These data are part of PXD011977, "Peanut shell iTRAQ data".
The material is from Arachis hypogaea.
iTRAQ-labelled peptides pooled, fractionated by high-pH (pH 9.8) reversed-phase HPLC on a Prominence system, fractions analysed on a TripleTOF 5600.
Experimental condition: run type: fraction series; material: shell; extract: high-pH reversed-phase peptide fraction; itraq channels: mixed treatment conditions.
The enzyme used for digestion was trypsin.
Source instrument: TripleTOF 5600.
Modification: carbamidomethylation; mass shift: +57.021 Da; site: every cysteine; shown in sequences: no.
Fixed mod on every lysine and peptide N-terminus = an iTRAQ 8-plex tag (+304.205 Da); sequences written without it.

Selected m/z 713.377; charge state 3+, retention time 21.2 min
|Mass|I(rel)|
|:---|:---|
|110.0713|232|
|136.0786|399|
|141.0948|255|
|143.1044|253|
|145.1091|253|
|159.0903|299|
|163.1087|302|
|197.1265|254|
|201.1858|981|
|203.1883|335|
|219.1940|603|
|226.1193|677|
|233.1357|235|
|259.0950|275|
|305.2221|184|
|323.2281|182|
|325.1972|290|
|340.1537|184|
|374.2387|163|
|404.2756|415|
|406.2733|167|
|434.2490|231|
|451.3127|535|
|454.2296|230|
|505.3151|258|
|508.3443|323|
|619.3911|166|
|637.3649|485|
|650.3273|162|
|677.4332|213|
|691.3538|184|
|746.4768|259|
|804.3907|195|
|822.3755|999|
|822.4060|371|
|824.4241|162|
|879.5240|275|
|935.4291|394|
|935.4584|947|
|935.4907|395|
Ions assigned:
y1 +K	451.3127
y2 +G	508.3443
y5 +EIE	879.5240
b1 +E	434.2490
b3 +TN[+0.9840]	650.3273
b5 +GD	822.3755
b6 +L	935.4584
internal DLPQ	454.2296
Candidates:
#1 ETN[+0.9840]GDLPQVEIEGK | confident, 98%
PTMs: deamidation on N3 | Elemental formula: C78[13C]14H152N22[15N]2O33 | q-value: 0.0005 | Order not fixed by the main ion series: T2-N3, G4-D5, P7-V9, E10-E12